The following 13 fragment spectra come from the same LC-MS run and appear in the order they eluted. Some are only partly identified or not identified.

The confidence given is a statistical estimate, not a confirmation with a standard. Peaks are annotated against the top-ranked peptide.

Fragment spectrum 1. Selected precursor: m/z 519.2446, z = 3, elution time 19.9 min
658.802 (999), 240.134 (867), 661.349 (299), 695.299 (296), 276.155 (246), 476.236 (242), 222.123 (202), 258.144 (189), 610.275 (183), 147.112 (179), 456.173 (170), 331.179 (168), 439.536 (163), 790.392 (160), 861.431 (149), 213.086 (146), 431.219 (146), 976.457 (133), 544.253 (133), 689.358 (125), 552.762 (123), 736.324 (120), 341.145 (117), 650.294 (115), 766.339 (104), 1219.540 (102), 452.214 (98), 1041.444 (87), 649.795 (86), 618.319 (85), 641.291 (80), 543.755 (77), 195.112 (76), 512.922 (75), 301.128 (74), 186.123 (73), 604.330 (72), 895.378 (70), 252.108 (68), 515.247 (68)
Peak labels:
147.112  y1
186.123  int GK
213.086  int PD
222.123  b2-H2O
240.134  b2
258.144  y2-H2O
276.155  y2
331.179  y6 2+
341.145  int PDQ
431.219  y8 2+
439.536  y12 3+
452.214  b4
456.173  int PDQD
476.236  y4
543.755  y10-H2O 2+
544.253  y10-NH3 2+
552.762  y10 2+
604.330  y5
610.275  y11 2+
649.795  y12-H2O 2+
650.294  y12-NH3 2+
658.802  y12 2+
661.349  y6
695.299  b6
766.339  b7
790.392  y7
861.431  y8
895.378  b8
976.457  y9
1219.540  y11
Potential peptides:
- (pyro)-EKPDQDAEGKAEEK, probability 75%

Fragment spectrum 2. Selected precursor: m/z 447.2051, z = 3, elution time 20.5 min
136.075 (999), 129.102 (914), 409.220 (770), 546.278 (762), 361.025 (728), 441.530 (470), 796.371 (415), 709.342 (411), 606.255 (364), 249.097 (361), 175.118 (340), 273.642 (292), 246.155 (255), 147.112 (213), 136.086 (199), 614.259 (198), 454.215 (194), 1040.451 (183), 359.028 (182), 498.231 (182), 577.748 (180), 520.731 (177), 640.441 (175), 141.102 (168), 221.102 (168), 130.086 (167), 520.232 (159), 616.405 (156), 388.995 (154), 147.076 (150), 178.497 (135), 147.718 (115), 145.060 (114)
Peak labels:
136.075  immonium Y
175.118  y1
246.155  y2
273.642  y4 2+
409.220  y3
441.530  precursor-NH3 3+
520.232  y8 2+
520.731  y8 2+ 13C
546.278  y4
577.748  y9 2+
606.255  y10 2+
709.342  y5
796.371  y6
Potential peptides:
- KGN(deam)NESYHYAR, probability 60%
- KGNN(deam)ESYHYAR, probability 40%
From protein: 1,4-alpha-glucan-branching enzyme (GBE1, Q04446)

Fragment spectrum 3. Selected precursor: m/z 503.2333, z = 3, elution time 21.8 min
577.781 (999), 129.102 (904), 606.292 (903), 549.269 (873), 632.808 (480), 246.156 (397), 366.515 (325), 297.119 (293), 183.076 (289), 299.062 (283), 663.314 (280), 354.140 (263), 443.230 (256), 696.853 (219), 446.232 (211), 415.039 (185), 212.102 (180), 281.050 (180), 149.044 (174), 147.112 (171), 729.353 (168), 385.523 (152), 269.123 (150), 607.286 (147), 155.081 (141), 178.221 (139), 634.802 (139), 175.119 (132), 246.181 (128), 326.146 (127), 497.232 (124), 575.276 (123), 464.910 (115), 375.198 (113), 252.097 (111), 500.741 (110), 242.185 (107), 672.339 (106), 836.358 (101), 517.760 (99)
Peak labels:
155.081  a2
175.119  y1
183.076  b2
212.102  a3
246.156  y2
269.123  a4
297.119  b4
326.146  a5
354.140  b5
375.198  y3
443.230  y8 2+
446.232  y4
497.232  precursor-H2O 3+
500.741  y9 2+
549.269  y10 2+
575.276  y5
577.781  y11 2+
606.292  y12 2+
634.802  y13 2+
663.314  y14 2+
729.353  y7
836.358  b10
Potential peptides:
- (pyro)-EAGGGGPDRGPEAEAR, probability 75%

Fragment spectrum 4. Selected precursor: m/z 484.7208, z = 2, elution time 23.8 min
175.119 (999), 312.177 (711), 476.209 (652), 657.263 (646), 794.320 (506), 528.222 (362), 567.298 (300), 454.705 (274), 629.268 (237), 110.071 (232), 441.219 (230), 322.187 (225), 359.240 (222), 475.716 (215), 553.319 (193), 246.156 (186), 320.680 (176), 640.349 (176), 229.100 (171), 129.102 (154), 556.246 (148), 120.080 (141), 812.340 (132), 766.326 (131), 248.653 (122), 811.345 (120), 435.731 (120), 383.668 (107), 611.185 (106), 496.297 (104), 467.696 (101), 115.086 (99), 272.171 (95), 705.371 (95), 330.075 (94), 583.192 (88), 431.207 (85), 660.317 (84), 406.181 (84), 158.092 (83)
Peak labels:
110.071  immonium H
158.092  y1-NH3
175.119  y1
229.100  a2
312.177  y2
441.219  y3
475.716  precursor-H2O 2+
476.209  precursor-NH3 2+
528.222  b4
556.246  y4
629.268  a5
657.263  b5
766.326  a6
794.320  b6
Potential peptides:
- C(pyrocam)LRDEHR, probability 65%

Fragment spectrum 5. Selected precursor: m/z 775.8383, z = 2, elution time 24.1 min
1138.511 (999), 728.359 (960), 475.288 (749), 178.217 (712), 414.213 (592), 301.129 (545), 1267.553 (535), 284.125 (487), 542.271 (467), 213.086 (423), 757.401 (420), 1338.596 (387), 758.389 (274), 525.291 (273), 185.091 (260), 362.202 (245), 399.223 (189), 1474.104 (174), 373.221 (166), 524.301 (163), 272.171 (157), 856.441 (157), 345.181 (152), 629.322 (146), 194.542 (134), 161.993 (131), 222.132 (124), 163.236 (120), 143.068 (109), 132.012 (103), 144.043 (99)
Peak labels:
185.091  a2
213.086  b2
272.171  y2
284.125  b3
373.221  y3
728.359  y6
1138.511  y11
1267.553  y12
1338.596  y13
Potential peptides:
- DPAEGD(-h2o)GAQPEETPR, probability 35%

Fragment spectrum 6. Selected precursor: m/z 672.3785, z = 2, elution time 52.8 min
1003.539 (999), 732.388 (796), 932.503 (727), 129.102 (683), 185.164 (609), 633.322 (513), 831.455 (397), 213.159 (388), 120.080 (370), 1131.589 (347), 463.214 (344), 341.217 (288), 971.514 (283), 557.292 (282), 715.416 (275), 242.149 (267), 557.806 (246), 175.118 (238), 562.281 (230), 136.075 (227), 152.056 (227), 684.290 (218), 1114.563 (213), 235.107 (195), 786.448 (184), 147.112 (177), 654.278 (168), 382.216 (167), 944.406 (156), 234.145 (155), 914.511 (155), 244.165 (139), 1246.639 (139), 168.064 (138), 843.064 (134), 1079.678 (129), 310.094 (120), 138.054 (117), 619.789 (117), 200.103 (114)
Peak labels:
129.102  y1-H2O
147.112  y1
185.164  a2
200.103  int QA
213.159  b2
234.145  y2
242.149  int LQ
341.217  b3
463.214  y5
557.292  y12-H2O 2+
562.281  y6
633.322  y7
732.388  y8
831.455  y9
932.503  y10
1003.539  y11
1114.563  y12-NH3
1131.589  y12
Potential peptides:
- VLQATVVAVGS(fo)GSK, probability 75%
- VLQATVVAVGSGS(fo)K, probability 15%
From protein: 10 kDa heat shock protein, mitochondrial (HSPE1, P61604)

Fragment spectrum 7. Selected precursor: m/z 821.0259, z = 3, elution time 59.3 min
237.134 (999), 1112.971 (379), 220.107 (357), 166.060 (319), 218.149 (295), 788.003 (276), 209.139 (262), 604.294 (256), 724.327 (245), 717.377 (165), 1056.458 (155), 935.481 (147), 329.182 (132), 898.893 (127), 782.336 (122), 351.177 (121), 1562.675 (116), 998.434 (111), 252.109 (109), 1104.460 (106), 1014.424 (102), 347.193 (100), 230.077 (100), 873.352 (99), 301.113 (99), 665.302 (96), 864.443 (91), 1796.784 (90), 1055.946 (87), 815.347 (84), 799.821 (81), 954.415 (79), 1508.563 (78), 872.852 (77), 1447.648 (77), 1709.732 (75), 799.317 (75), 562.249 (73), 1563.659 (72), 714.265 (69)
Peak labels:
209.139  a2
218.149  y2
230.077  int ND
237.134  b2
252.109  int HN
301.113  int NDA
329.182  y3-H2O
347.193  y3
351.177  b3
604.294  y6
665.302  b6
717.377  y7
724.327  y13 2+
788.003  y21 3+
799.317  b14 2+
799.821  b14 2+ 13C
815.347  precursor-NH3 3+
864.443  y8
872.852  b15 2+
873.352  b15 2+ 13C
898.893  y16 2+
935.481  y9
954.415  y17-NH3 2+
998.434  y18 2+
1014.424  b9
1055.946  y19 2+
1104.460  y20-NH3 2+
1112.971  y20 2+
1447.648  y13
1562.675  y14
1709.732  y15
1796.784  y16
Potential peptides:
- VHNDAQSFDYD(-h2o)HDAFLGAEEAK, probability 45%
- VHNDAQSFDYDHD(-h2o)AFLGAEEAK, probability 45%
From protein: Calumenin (CALU, O43852)

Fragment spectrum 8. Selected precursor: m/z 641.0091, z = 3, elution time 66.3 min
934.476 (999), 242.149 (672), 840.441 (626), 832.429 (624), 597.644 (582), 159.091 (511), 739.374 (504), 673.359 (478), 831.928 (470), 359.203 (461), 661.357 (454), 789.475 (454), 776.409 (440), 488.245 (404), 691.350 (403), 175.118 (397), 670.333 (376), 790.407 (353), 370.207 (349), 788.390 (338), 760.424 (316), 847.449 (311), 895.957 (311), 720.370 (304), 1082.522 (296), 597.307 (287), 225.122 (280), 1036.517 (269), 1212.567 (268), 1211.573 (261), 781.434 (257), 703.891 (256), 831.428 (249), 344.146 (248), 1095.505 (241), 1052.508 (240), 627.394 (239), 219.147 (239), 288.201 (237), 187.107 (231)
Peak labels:
175.118  y1
225.122  b2-NH3
242.149  b2
359.203  y3
370.207  b3
488.245  y4
670.333  y11 2+
673.359  y6
776.409  y13 2+
788.390  y7
831.428  y14-H2O 2+
831.928  y14-NH3 2+
832.429  y14-NH3 2+ 13C
840.441  y14 2+
895.957  y15-NH3 2+
1082.522  y9
1211.573  y10
1212.567  y10 13C
Potential peptides:
- IQQLVKEFFN(deam)GKEPSR, probability 98%
Mods: deamidation on N10
Mass error: -2.6 ppm
Explained intensity: 48%
Cleavages seen: 10 of 15
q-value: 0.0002
From protein: Endoplasmic reticulum chaperone BiP (HSPA5, P11021)

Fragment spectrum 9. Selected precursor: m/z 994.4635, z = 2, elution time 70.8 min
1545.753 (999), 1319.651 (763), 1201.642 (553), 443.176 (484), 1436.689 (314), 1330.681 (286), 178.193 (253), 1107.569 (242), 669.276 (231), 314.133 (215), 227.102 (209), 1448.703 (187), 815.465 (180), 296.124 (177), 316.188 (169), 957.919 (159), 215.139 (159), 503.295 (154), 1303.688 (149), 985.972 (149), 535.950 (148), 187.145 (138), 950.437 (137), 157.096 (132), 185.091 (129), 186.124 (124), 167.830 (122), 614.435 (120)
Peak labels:
157.096  a2
185.091  b2
187.145  int TL-CO
215.139  int TL
227.102  int EP
296.124  b3-H2O
314.133  b3
443.176  b4
503.295  y4
669.276  b6
815.465  y7
1107.569  y9
1319.651  y11
1448.703  y12
1545.753  y13
Potential peptides:
- PSEEPEPDYEAIQTLNR, probability 99%
Mods: none
Mass error: -2.3 ppm
Explained intensity: 62%
Cleavages seen: 8 of 16
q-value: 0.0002
From protein: Phosphoprotein associated with glycosphingolipid-enriched microdomains 1 (PAG1, Q9NWQ8)

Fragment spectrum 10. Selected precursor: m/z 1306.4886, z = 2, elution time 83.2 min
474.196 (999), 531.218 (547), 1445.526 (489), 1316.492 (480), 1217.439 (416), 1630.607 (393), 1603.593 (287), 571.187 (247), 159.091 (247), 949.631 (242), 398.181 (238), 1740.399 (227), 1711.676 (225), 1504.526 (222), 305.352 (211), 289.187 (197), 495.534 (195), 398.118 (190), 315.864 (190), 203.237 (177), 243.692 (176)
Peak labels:
159.091  immonium W
398.181  int GPGW
474.196  y4
531.218  y5
571.187  b5
1316.492  b11
1445.526  b12
1630.607  b14
Potential peptides:
- GC(cam)HESC(cam)LDEEVEGQGFC(cam)SGPGWD, probability 90%
Mods: carbamidomethylation on C2, carbamidomethylation on C6 and carbamidomethylation on C17
Mass error: -2.3 ppm
Explained intensity: 55%
Cleavages seen: 6 of 22
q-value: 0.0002
From protein: Tripeptidyl-peptidase 1 (TPP1, O14773)
Specificity: one end was not made by the enzyme

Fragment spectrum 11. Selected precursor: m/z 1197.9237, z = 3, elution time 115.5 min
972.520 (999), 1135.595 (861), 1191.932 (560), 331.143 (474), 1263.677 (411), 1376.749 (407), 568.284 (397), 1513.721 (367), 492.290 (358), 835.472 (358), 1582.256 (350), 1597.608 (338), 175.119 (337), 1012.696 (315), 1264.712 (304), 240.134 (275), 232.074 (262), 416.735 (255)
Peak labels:
175.119  y1
232.074  b2
331.143  b3
492.290  y4
835.472  y7
972.520  y8
1135.595  y9
1263.677  y10
1376.749  y11
Potential peptides:
- AC(cam)VVHGSDLKDMTSEQLDDILKYHTEIVFAR via the M+1 peak, probability 90%
Mods: carbamidomethylation on C2
Explained intensity: 59%
Cleavages seen: 9 of 30
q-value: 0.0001
From protein: Sodium/potassium-transporting ATPase subunit alpha-1 (ATP1A1, P05023)

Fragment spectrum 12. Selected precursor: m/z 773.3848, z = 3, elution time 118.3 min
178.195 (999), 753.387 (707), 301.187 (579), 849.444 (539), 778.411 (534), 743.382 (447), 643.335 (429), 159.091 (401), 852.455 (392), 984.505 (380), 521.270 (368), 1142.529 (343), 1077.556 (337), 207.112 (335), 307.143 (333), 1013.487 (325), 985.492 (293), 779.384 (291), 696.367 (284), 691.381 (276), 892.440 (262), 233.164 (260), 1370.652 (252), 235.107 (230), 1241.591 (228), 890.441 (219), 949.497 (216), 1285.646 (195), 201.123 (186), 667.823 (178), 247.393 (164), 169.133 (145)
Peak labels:
159.091  immonium W
207.112  a2
235.107  b2
307.143  y2
521.270  y4
691.381  y6
778.411  y7
849.444  y8
890.441  b16-H2O 2+
949.497  y17 2+
985.492  a8
1013.487  b8
1077.556  y10
1142.529  b9
1241.591  b10
1370.652  b11
Potential peptides:
- AYWQVHLDQ(deam)VEVASGLTLC(cam)K, probability 95%
Mods: deamidation on Q9 and carbamidomethylation on C19
Mass error: -3.7 ppm
Explained intensity: 47%
Cleavages seen: 11 of 19
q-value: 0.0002
From protein: Cathepsin D (CTSD, P07339)

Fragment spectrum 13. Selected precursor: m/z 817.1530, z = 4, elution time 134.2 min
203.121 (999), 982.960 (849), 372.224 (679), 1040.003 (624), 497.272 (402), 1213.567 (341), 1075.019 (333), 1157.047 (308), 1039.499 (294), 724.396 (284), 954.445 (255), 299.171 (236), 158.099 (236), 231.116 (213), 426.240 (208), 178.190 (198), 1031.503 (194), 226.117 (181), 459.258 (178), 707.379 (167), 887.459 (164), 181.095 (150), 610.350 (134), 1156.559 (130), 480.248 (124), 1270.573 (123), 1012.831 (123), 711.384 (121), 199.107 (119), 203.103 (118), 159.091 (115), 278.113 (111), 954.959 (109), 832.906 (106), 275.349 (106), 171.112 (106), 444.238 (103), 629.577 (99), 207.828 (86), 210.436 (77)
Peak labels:
159.091  immonium W
171.112  int LG
181.095  int PT-H2O
199.107  int PT
203.121  a2
226.117  int PQ
231.116  b2
278.113  int NY
299.171  int INA
372.224  y3
459.258  y4
497.272  int PTINA
832.906  y14 2+
954.445  y16 2+
982.960  y17 2+
1039.499  y18 2+
1040.003  y18 2+ 13C
1075.019  y19 2+
1156.559  y20 2+
1213.567  y21 2+
Potential peptides:
- MVPTINAINYALGNEM(ox)VCRGIWQCLSPQK, probability 90%
Mods: oxidation on M16
Mass error: -2.7 ppm
Explained intensity: 68%
Cleavages seen: 10 of 28
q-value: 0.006
From protein: RPE-retinal G protein-coupled receptor (RGR, P47804)

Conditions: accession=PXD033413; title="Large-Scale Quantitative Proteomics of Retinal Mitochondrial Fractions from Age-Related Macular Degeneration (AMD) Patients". Sampled organism(s): Homo sapiens. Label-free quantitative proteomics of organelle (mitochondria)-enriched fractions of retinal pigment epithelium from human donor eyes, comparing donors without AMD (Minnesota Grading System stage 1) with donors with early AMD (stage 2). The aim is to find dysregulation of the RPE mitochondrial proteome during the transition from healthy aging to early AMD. Sample details: material: retinal pigment epithelium, organelle-enriched fraction; clinical group: no AMD (Minnesota Grading System stage 1). Protease for the digest: trypsin. Data were collected on Orbitrap Fusion Lumos.